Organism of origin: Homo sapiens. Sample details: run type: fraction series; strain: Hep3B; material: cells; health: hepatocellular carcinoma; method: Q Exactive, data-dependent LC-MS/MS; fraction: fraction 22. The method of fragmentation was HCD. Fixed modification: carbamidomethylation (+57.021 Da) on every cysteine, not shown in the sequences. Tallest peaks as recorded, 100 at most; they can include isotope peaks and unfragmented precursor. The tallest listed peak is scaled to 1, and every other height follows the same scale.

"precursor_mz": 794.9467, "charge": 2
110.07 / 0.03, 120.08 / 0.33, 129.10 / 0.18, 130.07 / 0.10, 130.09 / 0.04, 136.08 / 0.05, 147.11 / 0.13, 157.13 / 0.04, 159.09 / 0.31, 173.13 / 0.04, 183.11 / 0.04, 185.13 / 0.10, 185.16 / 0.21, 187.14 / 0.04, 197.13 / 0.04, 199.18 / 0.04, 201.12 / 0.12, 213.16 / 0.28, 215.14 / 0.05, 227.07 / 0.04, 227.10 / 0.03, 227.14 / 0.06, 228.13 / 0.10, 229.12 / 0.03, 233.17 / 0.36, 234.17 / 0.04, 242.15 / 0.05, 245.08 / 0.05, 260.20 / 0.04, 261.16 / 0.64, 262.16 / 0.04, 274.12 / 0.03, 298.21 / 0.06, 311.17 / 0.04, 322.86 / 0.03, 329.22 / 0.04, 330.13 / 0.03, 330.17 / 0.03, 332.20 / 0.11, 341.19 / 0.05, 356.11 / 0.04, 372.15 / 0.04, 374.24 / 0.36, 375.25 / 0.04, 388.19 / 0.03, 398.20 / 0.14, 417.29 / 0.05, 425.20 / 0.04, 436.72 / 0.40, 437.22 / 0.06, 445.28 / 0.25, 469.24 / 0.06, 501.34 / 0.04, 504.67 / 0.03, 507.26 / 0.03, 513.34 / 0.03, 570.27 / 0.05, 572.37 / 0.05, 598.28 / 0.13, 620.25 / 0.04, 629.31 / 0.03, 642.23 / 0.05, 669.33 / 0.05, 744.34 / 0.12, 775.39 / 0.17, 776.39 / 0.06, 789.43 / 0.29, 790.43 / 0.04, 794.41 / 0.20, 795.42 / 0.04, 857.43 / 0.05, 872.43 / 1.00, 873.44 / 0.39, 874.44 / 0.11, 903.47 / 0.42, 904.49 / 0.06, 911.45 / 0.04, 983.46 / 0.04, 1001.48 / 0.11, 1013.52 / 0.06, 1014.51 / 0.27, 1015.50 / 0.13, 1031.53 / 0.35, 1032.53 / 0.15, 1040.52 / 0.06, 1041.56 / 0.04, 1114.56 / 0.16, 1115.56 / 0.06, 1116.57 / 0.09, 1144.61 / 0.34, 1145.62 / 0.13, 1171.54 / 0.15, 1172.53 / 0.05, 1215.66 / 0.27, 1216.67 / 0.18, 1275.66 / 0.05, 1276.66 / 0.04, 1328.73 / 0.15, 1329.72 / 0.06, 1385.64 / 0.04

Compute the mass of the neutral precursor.
The calculation (m/z − 1.00728) × 2 returns 1587.879 Da.

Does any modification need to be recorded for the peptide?
Modifications to report: none.

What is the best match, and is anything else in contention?
FLLALQNGCAGALLK (99%)

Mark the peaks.
| m/z | ion |
|---|---|
| 147.11 | y1 |
| 260.20 | y2 |
| 501.34 | y5 |
| 572.37 | y6 |
| 789.43 | y8 |
| 903.47 | y9 |
| 1031.53 | y10 |
| 1144.61 | y11 |
| 1328.73 | y13 |
| 261.16 | b2 |
| 374.24 | b3 |
| 445.28 | b4 |
| 129.10 | y1-18 |
| 130.09 | y1-17 |
| 1014.51 | y10-17 |
| 233.17 | a2 |
| 417.29 | a4 |
| 157.13 | internal-LA-28 |
| 185.13 | internal-LA |
| 242.15 | internal-LQ |
| 298.21 | internal-LLA |
| 120.08 | immonium F |
| 234.17 | a2+i |
| 262.16 | b2+i |
| 375.25 | b3+i |
| 790.43 | y8+i |
| 1015.50 | y10-17+i |
| 1032.53 | y10+i |
| 1145.62 | y11+i |
| 1329.72 | y13+i |

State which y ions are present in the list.
y1, y2, y5, y6, y8, y9, y10, y11 and y13.

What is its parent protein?
Cullin-7 (CUL7, Q14999), residues 1193 to 1207.

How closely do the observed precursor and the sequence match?
By calculation the m/z is 794.9476, which means an error of -1.2 ppm.